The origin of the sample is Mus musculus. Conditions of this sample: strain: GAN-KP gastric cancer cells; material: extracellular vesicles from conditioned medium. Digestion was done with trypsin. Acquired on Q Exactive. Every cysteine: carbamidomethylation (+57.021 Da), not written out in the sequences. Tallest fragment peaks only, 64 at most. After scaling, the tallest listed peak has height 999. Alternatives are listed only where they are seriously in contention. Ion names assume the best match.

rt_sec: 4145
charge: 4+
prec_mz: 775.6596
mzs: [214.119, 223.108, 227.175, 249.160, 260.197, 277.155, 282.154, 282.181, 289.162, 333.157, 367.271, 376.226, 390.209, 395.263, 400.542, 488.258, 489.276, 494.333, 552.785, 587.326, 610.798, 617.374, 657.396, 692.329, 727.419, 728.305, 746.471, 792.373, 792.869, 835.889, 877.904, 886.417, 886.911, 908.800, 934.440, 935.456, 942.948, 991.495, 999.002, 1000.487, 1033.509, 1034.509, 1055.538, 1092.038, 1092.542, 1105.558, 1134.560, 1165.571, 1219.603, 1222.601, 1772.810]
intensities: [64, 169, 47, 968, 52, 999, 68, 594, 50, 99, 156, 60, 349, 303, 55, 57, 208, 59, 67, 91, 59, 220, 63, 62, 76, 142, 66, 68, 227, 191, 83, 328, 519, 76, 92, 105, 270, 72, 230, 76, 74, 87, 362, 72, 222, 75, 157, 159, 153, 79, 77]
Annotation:
mz,ion
289.16,y(3) +GGR
390.21,y(4) +T
489.28,y(5) +V
617.37,y(6) +K
249.16,y(7)^3+ +K
552.79,y(10)^2+ +DDE
1219.60,y(11) +D
792.37,y(14)^2+ +SNY
835.89,y(15)^2+ +S
886.42,y(16)^2+ +T
942.95,y(17)^2+ +L
1092.04,y(20)^2+ +GQL
1165.57,y(21)^2+ +F
908.80,y(25)^3+
277.16,b(2) +IY
376.23,b(3) +V
657.40,b(6) +PAL
877.90,y(16)-NH3^2+
934.44,y(17)-NH3^2+
227.18,int. LI
282.18,int. PAL
333.16,int. FGQ
395.26,int. PALI
886.91,y(16)^2+ M+1
Sequences that fit:
1. IYVPALIFGQLLTSSNYDDDEKKVTGGR (99%)
Mods: none; Formula: C139H219N35O45; Mass error: +5.4 ppm; Explained intensity: 67%; Cleavages seen: 16 of 27; Protein: DNA topoisomerase 2-alpha (Top2a, Q01320); Taxon: Mus musculus